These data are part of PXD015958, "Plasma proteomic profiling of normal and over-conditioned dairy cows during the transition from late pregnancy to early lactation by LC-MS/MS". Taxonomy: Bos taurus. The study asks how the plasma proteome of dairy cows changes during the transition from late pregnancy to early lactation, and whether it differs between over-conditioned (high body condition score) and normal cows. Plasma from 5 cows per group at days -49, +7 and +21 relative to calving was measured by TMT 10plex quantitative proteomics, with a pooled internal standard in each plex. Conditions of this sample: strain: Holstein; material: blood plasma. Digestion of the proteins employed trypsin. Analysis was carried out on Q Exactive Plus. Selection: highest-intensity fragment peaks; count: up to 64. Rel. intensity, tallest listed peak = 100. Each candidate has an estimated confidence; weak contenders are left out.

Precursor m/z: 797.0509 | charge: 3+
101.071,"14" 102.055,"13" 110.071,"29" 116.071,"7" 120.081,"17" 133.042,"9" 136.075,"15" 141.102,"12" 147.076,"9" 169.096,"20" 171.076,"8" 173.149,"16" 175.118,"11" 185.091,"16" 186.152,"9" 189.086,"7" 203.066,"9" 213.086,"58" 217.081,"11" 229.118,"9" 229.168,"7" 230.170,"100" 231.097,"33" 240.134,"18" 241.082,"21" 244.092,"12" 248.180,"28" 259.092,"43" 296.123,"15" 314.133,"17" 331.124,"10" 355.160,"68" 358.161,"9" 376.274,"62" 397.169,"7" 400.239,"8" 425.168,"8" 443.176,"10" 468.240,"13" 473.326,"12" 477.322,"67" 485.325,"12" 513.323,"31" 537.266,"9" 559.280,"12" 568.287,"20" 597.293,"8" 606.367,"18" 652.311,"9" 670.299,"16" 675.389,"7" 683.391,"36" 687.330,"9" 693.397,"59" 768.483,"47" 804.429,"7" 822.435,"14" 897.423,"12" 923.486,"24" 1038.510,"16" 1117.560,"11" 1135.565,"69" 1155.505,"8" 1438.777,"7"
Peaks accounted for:
376.274	y1
477.322	y2
606.367	y3
693.397	y4
822.435	y5
923.486	y6
1038.510	y7
1135.565	y8
568.287	y8^2
259.092	b2
358.161	b3
597.293	b6
1155.505	b11
675.389	y4-H2O
804.429	y5-H2O
1117.560	y8-H2O
559.280	y8-H2O^2
241.082	b2-H2O
102.055	a1
231.097	a2
240.134	internal PAA
296.123	internal PDT-H2O
314.133	internal PDT
331.124	internal SDQ
355.160	internal PAAD
443.176	internal PDTE
101.071	imm(Q)
230.170	tag ion
Likeliest peptide: EEVPAADLSDQVPDTESETK[TMT6plex]
Conf.: confident
Modifications: a TMT 6/10/11-plex tag on K20; Elemental formula: C97[13C]4H162N23[15N]O42; Precursor mass error: -3.1 ppm; Matched intensity: 58%; Bonds covered: 12 of 19; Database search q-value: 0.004; From protein: Complement C3 (C3, Q2UVX4); Residues: 959-978; Precursor neutral mass: 2388.131 Da